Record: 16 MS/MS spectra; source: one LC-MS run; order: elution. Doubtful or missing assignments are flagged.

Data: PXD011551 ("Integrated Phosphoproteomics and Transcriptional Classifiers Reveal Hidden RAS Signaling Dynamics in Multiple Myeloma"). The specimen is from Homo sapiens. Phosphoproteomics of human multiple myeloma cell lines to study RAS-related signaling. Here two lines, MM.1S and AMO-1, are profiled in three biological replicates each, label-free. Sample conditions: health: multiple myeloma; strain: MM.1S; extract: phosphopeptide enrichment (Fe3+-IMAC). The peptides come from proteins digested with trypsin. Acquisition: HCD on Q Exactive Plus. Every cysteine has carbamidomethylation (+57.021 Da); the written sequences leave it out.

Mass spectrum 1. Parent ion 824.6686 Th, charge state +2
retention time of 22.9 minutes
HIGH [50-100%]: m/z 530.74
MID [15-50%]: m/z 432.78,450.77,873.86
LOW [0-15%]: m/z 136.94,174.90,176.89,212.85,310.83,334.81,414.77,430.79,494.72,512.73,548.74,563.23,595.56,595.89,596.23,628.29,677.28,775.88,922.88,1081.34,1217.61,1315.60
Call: none found

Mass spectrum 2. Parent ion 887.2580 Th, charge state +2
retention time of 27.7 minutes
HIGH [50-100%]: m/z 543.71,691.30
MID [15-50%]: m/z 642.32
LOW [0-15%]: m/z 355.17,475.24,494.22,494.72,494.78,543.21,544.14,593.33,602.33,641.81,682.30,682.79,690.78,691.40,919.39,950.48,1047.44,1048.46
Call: no peptide assigned

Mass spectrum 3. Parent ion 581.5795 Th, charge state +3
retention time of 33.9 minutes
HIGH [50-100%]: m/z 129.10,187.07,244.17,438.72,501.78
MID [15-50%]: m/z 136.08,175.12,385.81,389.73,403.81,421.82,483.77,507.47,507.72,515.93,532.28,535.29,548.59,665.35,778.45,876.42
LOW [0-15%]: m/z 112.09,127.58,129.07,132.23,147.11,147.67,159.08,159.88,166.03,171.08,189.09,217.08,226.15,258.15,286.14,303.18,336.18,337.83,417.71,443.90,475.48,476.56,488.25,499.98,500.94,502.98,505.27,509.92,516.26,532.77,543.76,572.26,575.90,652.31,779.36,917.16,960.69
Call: unknown

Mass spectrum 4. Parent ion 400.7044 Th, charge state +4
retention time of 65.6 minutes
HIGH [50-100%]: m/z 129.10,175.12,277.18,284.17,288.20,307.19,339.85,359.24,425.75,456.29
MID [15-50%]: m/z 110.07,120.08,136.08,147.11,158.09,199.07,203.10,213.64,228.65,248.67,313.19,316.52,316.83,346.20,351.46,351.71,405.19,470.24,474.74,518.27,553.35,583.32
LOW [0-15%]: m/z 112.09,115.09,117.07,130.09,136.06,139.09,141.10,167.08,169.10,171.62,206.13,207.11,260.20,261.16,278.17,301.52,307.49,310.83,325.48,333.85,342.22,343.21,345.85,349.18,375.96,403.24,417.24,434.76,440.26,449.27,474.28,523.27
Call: MSPLS(+79.97)PGSPLPPLAR (0.35); or MSPLSPGS(+79.97)PLPPLAR (0.25); or MS(+79.97)PLSPGSPLPPLAR (0.25)
The site of the modification is ambiguous.
What each peak is for the first candidate: 175.12 is y1; 359.24 is y3; 456.29 is y4; 228.65 is y4 2+; 553.35 is y5; 277.18 is y5 2+; 158.09 is y1-NH3; 417.24 is y8-NH3 2+; 112.09 is imm R-NH3

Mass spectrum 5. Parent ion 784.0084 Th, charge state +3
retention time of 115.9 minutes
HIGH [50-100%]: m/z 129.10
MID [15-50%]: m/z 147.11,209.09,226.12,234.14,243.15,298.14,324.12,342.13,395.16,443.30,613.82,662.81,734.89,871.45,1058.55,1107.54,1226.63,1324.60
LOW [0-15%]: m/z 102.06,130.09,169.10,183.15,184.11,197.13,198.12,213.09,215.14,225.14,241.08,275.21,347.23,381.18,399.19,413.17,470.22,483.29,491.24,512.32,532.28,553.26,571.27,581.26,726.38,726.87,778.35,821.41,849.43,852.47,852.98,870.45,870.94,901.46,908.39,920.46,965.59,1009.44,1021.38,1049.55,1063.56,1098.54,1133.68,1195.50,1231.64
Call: no confident match

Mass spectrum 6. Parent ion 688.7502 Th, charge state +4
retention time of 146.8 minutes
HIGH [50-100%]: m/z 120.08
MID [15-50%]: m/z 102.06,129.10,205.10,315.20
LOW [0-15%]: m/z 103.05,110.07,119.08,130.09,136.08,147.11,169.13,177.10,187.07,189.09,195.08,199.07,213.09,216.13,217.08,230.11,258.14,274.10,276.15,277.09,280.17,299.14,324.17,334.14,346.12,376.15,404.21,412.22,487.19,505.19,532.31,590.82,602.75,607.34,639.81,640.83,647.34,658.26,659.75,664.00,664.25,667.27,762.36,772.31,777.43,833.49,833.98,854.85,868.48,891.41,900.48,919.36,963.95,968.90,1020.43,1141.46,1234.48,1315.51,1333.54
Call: unknown

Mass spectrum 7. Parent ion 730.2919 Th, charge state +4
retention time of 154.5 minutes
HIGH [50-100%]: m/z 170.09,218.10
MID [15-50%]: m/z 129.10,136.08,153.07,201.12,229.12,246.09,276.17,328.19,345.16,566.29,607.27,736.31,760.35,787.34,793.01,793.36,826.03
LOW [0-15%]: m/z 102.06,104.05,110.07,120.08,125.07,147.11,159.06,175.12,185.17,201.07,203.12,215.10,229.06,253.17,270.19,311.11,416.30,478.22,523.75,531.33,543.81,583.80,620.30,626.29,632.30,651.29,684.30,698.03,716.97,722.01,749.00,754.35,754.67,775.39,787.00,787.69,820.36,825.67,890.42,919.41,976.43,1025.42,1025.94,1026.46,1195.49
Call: unidentified

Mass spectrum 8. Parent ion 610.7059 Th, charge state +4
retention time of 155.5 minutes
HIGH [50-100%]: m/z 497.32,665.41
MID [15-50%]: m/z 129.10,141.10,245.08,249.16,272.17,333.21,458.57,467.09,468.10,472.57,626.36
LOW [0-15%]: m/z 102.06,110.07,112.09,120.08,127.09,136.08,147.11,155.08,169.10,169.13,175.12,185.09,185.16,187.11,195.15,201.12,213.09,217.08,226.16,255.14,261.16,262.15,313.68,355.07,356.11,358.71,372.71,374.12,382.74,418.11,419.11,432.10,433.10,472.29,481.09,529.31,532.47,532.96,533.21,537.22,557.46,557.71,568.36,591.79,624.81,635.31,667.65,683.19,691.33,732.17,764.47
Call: no peptide assigned

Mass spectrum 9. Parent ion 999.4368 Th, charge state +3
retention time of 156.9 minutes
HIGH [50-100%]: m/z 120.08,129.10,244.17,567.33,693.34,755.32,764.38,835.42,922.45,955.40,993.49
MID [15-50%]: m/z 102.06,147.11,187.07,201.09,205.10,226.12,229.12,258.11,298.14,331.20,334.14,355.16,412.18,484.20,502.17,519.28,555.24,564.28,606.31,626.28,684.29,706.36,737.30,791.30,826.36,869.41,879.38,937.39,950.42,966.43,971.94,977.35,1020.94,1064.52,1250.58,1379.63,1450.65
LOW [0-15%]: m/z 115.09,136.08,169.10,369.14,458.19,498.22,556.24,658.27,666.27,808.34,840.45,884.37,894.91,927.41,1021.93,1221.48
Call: unassigned

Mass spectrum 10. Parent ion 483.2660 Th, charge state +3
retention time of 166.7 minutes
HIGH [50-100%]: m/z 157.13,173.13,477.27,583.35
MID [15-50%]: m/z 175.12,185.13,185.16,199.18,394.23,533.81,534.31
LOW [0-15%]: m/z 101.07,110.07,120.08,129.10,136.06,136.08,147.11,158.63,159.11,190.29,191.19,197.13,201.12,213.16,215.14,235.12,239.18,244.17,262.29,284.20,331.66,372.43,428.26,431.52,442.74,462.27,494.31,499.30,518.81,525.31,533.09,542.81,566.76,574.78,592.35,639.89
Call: ALVLPS(+79.97)PRPYVR (0.85)
What each peak is: 175.12 is y1; 534.31 is y4; 394.23 is y6 2+; 185.13 is b2; 284.20 is b3; 533.81 is y9-H3PO4 2+; 583.35 is y10-H3PO4 2+; 639.89 is y11-H3PO4 2+; 157.13 is a2; 185.16 is LV-CO internal; 213.16 is LV internal; 136.08 is imm Y

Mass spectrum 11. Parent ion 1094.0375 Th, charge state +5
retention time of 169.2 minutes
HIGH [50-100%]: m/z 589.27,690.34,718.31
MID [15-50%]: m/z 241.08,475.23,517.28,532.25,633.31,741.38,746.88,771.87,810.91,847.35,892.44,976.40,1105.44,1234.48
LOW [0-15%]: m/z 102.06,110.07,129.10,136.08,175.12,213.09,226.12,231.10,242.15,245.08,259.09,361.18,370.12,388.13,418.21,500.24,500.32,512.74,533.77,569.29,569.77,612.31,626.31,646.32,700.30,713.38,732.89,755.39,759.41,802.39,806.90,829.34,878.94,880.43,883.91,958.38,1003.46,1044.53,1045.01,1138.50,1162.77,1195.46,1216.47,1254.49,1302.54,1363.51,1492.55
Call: no reliable match

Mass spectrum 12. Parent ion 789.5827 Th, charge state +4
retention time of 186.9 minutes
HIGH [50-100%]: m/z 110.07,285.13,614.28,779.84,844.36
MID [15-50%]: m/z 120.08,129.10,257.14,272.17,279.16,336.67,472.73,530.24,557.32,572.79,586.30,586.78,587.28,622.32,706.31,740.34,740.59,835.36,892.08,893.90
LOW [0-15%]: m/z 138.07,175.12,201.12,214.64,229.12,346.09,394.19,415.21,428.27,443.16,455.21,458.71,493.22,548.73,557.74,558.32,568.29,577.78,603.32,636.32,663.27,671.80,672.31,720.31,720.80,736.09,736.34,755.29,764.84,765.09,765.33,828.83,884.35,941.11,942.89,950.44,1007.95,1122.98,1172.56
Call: none found

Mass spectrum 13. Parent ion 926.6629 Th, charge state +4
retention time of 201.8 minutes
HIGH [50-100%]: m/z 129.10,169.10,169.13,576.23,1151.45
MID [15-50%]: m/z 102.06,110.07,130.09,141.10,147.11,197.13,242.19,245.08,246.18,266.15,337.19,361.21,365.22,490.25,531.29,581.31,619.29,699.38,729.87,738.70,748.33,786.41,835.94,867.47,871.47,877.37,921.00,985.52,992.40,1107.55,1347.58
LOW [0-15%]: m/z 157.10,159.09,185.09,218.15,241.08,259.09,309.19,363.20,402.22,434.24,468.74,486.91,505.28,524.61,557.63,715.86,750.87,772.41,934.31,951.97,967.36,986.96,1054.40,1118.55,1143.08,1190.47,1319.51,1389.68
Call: none found

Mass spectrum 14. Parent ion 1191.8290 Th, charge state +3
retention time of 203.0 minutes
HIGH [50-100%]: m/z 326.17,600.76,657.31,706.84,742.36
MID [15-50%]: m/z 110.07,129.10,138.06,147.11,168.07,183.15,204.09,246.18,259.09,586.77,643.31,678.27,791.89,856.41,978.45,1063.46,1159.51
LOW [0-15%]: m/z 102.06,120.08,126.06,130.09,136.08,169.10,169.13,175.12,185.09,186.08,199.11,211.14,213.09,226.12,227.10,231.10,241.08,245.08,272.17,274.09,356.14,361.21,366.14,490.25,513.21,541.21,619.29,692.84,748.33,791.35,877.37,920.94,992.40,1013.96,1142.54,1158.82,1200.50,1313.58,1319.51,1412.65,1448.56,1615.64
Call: not identified

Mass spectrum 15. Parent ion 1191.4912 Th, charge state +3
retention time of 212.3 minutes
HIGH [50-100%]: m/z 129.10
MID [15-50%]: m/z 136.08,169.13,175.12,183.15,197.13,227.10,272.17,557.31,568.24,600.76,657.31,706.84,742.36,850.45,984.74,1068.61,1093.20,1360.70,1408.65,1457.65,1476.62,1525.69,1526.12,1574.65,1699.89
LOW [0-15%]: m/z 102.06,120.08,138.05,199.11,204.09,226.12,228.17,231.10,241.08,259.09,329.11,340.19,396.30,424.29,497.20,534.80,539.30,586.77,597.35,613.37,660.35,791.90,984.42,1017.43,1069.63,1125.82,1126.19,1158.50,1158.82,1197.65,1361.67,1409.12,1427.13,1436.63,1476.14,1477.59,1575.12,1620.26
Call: unassigned

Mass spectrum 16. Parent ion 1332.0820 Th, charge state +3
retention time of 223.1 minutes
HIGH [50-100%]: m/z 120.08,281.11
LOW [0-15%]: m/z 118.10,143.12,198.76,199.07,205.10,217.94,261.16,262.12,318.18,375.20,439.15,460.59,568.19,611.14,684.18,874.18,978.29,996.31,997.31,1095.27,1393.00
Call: no peptide assigned